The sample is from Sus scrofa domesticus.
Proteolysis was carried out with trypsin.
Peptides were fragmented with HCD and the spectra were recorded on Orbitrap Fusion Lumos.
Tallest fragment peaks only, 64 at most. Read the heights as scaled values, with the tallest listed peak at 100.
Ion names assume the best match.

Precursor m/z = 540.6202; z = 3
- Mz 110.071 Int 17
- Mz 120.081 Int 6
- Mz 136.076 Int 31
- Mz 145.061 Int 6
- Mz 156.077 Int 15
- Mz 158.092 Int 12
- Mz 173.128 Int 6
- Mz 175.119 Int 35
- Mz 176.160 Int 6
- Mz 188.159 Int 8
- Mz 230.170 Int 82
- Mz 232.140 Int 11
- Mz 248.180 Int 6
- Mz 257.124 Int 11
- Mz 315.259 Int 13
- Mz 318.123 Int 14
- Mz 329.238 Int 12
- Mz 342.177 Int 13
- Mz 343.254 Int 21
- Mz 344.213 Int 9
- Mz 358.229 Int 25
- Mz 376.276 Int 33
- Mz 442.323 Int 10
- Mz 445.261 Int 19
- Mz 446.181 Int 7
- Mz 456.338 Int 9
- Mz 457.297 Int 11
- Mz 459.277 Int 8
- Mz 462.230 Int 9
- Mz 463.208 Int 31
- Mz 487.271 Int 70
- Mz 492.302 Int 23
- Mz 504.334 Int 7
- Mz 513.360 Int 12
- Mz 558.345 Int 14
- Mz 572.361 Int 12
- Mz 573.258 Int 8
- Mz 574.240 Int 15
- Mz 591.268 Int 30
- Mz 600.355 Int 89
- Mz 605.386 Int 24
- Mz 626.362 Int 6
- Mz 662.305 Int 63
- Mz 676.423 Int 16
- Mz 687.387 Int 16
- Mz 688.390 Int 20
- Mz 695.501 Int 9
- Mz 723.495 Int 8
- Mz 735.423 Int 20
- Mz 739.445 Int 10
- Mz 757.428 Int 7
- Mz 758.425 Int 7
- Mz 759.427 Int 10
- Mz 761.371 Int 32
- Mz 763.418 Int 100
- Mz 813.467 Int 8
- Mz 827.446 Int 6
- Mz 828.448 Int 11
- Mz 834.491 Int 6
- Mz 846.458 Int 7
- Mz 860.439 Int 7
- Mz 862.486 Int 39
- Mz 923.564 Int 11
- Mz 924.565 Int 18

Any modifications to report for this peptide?
Modified: yes (a TMT 6/10/11-plex tag on the N-terminus).

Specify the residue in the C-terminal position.
R = arginine.

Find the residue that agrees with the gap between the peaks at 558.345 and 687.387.
The gap comes to 129.042. The residue that fits is glutamate (E), residue mass 129.043.

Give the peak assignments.
y1-17 (158.09), y1 (175.12), intact tag (230.17), y2 (232.14), b1 (358.23), b2 (445.26), y4 (462.23), b3 (558.35), y5-18 (573.26), y5 (591.27), y6 (662.31), b4 (687.39), b5 (758.43), b6-18 (827.45)

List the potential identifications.
[TMT6plex]-QSLEASLAETEGR
Est. probability: 0.99
Other possibilities: none

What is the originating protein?
Keratin, type I cytoskeletal 10 (KRT10, P13645, Homo sapiens), residues 387 to 399 (shared; other genes: 13).

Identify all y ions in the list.
y1, y2, y4, y5 and y6.

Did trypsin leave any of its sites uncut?
No, none.

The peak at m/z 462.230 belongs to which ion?
The ion observed at m/z 462.230 is y4. It represents the last 4 residues (TEGR), charge 1+.